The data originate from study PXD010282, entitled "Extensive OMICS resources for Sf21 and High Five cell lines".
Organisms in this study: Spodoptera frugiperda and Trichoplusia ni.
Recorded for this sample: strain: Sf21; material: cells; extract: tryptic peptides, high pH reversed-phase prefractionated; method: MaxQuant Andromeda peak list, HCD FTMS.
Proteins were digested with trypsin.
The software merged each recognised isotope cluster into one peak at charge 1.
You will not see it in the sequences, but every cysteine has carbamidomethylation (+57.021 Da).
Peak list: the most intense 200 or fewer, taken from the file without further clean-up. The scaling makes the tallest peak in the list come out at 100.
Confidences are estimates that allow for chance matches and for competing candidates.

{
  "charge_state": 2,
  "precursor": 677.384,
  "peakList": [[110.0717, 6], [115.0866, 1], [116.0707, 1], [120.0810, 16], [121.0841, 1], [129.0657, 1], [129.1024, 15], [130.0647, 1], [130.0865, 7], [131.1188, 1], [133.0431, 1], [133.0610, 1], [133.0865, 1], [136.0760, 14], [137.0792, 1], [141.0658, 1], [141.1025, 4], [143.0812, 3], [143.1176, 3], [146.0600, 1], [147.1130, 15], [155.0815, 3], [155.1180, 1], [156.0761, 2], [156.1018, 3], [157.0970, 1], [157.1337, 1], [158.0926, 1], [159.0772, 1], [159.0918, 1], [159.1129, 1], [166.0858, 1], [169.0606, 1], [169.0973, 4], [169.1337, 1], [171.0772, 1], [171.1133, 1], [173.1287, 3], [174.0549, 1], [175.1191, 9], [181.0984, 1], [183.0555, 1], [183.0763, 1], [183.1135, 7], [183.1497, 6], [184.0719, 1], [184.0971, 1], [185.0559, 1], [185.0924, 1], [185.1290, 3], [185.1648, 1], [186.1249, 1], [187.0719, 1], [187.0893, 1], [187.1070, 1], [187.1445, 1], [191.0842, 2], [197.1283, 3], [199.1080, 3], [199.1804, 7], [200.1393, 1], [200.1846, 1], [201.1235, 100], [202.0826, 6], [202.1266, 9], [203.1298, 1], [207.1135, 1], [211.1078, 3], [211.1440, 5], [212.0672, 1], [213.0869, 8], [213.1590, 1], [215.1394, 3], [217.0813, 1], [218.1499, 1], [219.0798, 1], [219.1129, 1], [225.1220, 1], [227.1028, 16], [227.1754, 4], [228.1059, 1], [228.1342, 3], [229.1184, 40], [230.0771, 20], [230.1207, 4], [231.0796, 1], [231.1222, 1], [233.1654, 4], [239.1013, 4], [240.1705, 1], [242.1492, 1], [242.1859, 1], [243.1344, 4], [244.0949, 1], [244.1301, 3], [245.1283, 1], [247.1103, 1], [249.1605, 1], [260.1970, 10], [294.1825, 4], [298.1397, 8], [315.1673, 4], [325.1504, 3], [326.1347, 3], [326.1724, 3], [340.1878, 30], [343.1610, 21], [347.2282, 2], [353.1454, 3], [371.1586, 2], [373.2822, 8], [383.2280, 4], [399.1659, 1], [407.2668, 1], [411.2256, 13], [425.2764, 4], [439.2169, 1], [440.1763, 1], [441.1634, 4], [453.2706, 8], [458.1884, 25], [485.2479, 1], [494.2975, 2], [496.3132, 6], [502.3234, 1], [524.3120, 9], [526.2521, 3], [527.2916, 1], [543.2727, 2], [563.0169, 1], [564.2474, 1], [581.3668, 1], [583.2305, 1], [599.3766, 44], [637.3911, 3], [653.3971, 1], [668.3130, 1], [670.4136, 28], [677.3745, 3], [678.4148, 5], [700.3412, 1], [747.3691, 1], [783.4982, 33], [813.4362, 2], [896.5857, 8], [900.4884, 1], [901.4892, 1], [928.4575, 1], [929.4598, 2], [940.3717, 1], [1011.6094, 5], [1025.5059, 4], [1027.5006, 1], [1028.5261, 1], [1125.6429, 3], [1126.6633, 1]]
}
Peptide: N(deam)INDIIAPELLK (prob. 98%)
Calculated monoisotopic mass: 1352.7551 Da | Explained intensity: 70% | Bonds covered: 10 of 11 | Precursor neutral mass: 1352.753 Da | Stretches of unproven order: N1-I2
Matched peaks:
- 129.1024: y1-H2O
- 130.0865: y1-NH3
- 141.1025: internal AP-CO
- 147.1130: y1
- 157.1337: internal IA-CO
- 169.0973: internal AP
- 185.1290: internal IA
- 199.1080: internal PE-CO
- 199.1804: internal II-CO
- 200.1393: internal IN-CO
- 200.1846: internal II-CO 13C
- 201.1235: a2
- 202.0826: internal ND-CO
- 202.1266: a2 13C
- 203.1298: a2 13C2
- 211.1078: b2-H2O
- 215.1394: internal EL-CO
- 225.1220: internal EL-H2O
- 227.1028: internal PE
- 227.1754: internal II
- 228.1059: internal PE 13C
- 228.1342: internal IN
- 229.1184: b2
- 230.0771: internal ND
- 230.1207: b2 13C
- 231.0796: internal ND 13C
- 231.1222: b2 13C2
- 242.1859: y2-H2O
- 243.1344: internal EL
- 260.1970: y2
- 298.1397: internal APE
- 315.1673: a3
- 325.1504: b3-H2O
- 326.1347: b3-NH3
- 340.1878: internal PEL
- 343.1610: b3
- 373.2822: y3
- 411.2256: internal IAPE
- 440.1763: b4-H2O
- 441.1634: b4-NH3
- 453.2706: internal PELL
- 458.1884: b4
- 502.3234: y4
- 581.3668: y5-H2O
- 599.3766: y5
- 670.4136: y6
- 783.4982: y7
- 896.5857: y8
- 1011.6094: y9
- 1125.6429: y10